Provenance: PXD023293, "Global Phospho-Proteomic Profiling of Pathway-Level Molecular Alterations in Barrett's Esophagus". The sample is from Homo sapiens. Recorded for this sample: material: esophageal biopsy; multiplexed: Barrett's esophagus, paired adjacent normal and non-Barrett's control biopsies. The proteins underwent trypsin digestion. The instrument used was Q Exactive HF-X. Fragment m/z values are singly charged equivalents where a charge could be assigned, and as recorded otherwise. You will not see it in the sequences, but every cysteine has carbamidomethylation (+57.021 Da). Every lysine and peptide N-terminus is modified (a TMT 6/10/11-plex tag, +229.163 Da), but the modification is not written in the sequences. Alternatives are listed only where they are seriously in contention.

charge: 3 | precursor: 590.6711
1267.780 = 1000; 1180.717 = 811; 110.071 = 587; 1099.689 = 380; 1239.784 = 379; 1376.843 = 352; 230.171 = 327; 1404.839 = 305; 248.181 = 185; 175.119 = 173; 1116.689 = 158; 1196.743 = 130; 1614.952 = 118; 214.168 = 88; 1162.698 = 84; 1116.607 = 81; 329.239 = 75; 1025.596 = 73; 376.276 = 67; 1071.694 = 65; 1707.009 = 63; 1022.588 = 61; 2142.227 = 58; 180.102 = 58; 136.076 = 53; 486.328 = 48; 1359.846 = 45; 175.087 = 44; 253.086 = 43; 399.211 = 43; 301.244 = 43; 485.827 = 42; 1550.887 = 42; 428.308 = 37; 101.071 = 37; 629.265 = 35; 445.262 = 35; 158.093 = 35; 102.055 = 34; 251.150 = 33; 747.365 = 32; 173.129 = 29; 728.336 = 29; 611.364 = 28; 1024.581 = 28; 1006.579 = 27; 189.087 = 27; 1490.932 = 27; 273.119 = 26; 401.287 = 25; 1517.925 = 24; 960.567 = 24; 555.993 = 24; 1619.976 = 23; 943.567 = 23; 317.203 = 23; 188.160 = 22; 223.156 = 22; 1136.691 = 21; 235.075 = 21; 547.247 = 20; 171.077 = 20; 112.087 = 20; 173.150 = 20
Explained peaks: y2 +M(ox)S = 253.09, b1 +V = 329.24, b2 +V = 428.31, b5++ +QGK = 485.83, b6 +E = 1099.69, b7 +P = 1196.74, b8 +A = 1267.78, b9 +H = 1404.84, b10 +L = 1517.93, y2-CH4SO = 189.09, y2-H2O = 235.08, a1 = 301.24, a6 = 1071.69, a8 = 1239.78, a9 = 1376.84, Imm-Q = 101.07, Imm-E = 102.06, Imm-H = 110.07, intact tag = 230.17, b5++ 13C = 486.33
Match: VVQGKEPAHLM(ox)S
Estimated probability: 99%
Modified residues: oxidation on M11 | Calculated mass: 1768.9911 Da | Mass error: +0.2 ppm | Bond coverage: 8 of 11 | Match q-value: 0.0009 | Measured neutral mass: 1768.991 Da | Order not fixed by the main ion series: Q3-K5, M11-S12